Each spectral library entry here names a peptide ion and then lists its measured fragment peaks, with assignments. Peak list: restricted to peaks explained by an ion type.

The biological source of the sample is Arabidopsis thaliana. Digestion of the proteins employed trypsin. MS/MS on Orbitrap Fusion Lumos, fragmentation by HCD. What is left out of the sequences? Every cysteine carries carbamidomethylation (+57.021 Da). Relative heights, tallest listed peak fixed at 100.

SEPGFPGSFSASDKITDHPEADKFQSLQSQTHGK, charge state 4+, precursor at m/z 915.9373
189.087:40 (a2); 204.135:18 (y2); 217.082:30 (b2); 242.114:22 (internal PGS); 302.151:87 (internal PGF); 341.194:32 (y3);
389.184:15 (internal FPGS); 442.243:16 (y4); 500.215:13 (b5-H2O); 518.227:25 (b5); 657.333:32 (y6); 768.368:13 (y7-NH3);
785.388:33 (y7); 861.921:18 (y32^4); 862.171:40 (y32^4 iso1); 862.422:52 (y32^4 iso2); 892.444:13 (y16-NH3^2); 898.474:21 (y8);
900.951:60 (y16^2); 919.118:11 (y25^3); 960.474:13 (y17-H2O^2); 968.475:20 (y9-NH3); 969.480:39 (y17^2); 985.506:43 (y9);
1016.163:14 (y28^3); 1016.493:37 (y28^3 iso1); 1048.512:100 (y29^3); 1077.519:15 (y19^2); 1096.543:13 (y10-NH3); 1113.567:19 (y10);
1134.060:11 (y20^2); 1198.106:12 (y21^2); 1260.635:29 (y11); 1299.134:11 (y23^2); 1299.636:19 (y23^2 iso1); 1378.175:12 (y25^2);
1378.670:25 (y25^2 iso1); 1388.726:15 (y12); 1800.892:12 (y16)
Match confidence: confident